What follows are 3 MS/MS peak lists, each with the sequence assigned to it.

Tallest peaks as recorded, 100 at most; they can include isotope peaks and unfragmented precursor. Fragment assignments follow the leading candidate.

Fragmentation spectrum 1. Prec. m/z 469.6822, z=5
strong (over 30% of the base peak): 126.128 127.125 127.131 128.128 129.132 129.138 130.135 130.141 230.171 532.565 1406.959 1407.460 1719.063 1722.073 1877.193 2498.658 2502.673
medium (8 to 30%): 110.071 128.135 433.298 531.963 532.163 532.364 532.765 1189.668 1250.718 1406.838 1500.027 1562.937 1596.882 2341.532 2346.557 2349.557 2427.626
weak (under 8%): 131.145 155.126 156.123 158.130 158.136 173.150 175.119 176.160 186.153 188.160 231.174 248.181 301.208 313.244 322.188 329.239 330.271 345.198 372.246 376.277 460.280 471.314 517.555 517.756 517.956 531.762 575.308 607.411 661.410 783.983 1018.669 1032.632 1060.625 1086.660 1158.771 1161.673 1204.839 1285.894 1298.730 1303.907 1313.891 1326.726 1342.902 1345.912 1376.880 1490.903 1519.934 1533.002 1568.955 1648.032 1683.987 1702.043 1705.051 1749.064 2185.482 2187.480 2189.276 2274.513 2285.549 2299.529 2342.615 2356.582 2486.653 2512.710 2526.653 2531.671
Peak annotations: 376.277 y_1 +K(tmt) | 433.298 y_2 +G | 661.410 y_4 +LN(deam) | 1018.669 y_5 +K(tmt) | 329.239 b_1 +(tmt)-V | 460.280 b_2 +M | 575.308 b_3 +D | 1060.625 b_5 +QK(tmt) | 1189.668 b_6 +E | 1326.726 b_7 +H | 1683.987 b_8 +K(tmt) | 1032.632 a_5 | 1161.673 a_6 | 1298.730 a_7 | 110.071 immonium H | 230.171 cleaved tag | 126.128 tag reporter | 127.125 tag reporter | 127.131 tag reporter | 128.128 tag reporter | 128.135 tag reporter | 129.132 tag reporter | 129.138 tag reporter | 130.135 tag reporter | 130.141 tag reporter | 131.145 tag reporter | 231.174 cleaved tag iso1
ID: (tmt)-VMDQK(tmt)EHK(tmt)LN(deam)GK(tmt) (prob. 85%); alternatively something else (prob. 15%)

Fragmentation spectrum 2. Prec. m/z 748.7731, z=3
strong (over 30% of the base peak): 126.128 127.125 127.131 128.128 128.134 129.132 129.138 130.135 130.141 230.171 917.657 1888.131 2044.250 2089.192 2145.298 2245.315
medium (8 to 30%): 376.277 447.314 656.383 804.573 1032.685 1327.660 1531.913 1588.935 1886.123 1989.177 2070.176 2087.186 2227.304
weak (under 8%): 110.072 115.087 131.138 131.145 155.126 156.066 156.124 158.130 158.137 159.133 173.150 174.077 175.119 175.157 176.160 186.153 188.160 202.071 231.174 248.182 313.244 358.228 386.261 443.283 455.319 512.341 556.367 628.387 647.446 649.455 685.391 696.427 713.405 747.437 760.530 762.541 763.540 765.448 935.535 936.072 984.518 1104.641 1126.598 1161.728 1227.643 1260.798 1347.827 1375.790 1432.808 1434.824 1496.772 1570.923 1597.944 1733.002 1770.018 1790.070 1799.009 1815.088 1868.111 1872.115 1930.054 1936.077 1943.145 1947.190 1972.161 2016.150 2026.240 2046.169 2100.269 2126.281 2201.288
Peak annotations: 376.277 y_1 +K(tmt) | 447.314 y_2 +A | 804.573 y_3 +K(tmt) | 917.657 y_4 +I | 1032.685 y_5 +D | 1161.728 y_6 +E | 1260.798 y_7 +V | 1347.827 y_8 +S | 1531.913 y_10 +PS | 1588.935 y_11 +G | 656.383 b_3 +(tmt)-TPK(succ) | 713.405 b_4 +G | 984.518 b_7 +PSS | 1327.660 b_10 +VED | 1570.923 y_11-H2O | 628.387 a_3 | 230.171 cleaved tag | 126.128 tag reporter | 127.125 tag reporter | 127.131 tag reporter | 128.128 tag reporter | 128.134 tag reporter | 129.132 tag reporter | 129.138 tag reporter | 130.135 tag reporter | 130.141 tag reporter | 131.138 tag reporter | 131.145 tag reporter | 231.174 cleaved tag iso1
ID: (tmt)-TPK(succ)GPSSVEDIK(tmt)AK(tmt) (prob. 85%); alternatively something else (prob. 15%)

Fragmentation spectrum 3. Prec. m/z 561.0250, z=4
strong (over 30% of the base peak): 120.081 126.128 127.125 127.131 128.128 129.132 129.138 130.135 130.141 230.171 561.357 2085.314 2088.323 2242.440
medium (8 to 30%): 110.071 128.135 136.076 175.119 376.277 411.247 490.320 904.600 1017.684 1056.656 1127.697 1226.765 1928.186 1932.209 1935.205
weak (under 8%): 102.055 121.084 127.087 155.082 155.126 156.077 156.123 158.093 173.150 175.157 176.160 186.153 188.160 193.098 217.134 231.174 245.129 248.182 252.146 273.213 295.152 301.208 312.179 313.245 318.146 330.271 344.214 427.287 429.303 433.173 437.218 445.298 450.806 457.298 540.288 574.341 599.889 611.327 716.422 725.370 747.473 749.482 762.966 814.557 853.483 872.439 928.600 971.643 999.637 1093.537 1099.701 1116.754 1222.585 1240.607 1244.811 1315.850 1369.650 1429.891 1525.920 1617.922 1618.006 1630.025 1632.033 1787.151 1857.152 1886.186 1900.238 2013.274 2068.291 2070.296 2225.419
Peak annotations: 175.119 y_1 +R | 312.179 y_2 +H | 411.247 y_3 +V | 540.288 y_4 +E | 611.327 y_5 +A | 725.370 y_6 +N | 872.439 y_7 +F | 245.129 b_2 +FP | 1240.607 b_9 | 1369.650 b_10 +E | 158.093 y_1-NH3 | 295.152 y_2-NH3 | 217.134 a_2 | 102.055 immonium E | 110.071 immonium H | 120.081 immonium F | 136.076 immonium Y | 230.171 cleaved tag | 126.128 tag reporter | 127.125 tag reporter | 127.131 tag reporter | 128.128 tag reporter | 128.135 tag reporter | 129.132 tag reporter | 129.138 tag reporter | 130.135 tag reporter | 130.141 tag reporter | 121.084 immonium F iso1 | 231.174 cleaved tag iso1
ID: FPGYDSESK(tmt)EFNAEVHR (prob. 99%)

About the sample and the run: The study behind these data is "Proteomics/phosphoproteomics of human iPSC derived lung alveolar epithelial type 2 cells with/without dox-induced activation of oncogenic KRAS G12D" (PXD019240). The sample derives from Homo sapiens. Digested with trypsin. The spectra were recorded on Q Exactive HF-X. Peaks come from MaxQuant's processed lists, in which most multiply charged fragments are given as 1+.